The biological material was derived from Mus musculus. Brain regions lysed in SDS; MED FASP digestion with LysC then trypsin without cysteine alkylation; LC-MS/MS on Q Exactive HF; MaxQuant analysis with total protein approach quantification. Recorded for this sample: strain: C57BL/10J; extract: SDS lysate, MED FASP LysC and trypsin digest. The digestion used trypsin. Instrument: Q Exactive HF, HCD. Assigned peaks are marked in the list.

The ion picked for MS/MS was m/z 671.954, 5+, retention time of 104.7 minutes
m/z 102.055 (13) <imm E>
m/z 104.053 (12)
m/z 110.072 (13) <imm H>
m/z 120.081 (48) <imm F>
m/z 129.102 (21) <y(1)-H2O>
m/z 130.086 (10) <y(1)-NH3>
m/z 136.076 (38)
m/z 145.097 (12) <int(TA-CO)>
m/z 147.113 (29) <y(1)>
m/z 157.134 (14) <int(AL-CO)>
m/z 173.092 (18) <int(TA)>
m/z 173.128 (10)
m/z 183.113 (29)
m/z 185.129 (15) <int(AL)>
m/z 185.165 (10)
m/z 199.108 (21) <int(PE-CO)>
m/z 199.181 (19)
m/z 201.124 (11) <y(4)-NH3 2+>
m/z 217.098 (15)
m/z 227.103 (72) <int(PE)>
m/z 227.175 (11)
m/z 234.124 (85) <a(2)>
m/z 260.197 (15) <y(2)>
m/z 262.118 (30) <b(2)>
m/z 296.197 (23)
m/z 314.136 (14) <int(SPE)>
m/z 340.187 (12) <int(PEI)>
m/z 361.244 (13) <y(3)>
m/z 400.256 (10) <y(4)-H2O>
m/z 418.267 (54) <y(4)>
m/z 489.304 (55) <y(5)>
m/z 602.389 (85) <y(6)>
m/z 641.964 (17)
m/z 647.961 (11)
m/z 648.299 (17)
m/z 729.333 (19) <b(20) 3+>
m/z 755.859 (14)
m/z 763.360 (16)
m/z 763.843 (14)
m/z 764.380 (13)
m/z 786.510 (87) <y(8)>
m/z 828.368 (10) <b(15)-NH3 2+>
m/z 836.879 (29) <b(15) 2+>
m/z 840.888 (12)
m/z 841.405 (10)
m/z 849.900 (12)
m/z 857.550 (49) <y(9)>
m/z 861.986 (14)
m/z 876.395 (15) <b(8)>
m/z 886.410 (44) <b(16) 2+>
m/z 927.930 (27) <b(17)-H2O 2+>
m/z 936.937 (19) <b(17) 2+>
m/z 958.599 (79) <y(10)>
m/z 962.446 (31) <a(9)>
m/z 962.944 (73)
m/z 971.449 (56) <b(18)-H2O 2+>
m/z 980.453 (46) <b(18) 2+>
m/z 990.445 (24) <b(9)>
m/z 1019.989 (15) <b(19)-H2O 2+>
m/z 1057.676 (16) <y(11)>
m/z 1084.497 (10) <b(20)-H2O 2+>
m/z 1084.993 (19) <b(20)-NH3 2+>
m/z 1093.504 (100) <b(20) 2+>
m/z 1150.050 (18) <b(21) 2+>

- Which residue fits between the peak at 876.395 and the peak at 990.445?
  The gap equals 114.050 and corresponds to asparagine (N), which has a residue mass of 114.043.

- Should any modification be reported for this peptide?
  The answer is no.

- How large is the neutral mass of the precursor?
  The neutral mass is 3354.734 Da, from (m/z − 1.00728) × 5.

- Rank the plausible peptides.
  {"NFTGRNDANPETHAFVTSPEIVTALAIAGTLK": 0.99}

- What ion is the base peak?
  Identity of m/z 1093.504: b(20) 2+ - the first 20 residues (NFTGRNDANPETHAFVTSPE), charge 2+.

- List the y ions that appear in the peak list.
  y1, y2, y3, y4, y5, y6, y8, y9, y10 and y11.

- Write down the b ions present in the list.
  b2, b8, b9, b15, b16, b17, b18, b20 and b21.

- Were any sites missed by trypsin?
  Missed cleavage count: 1; located after R5.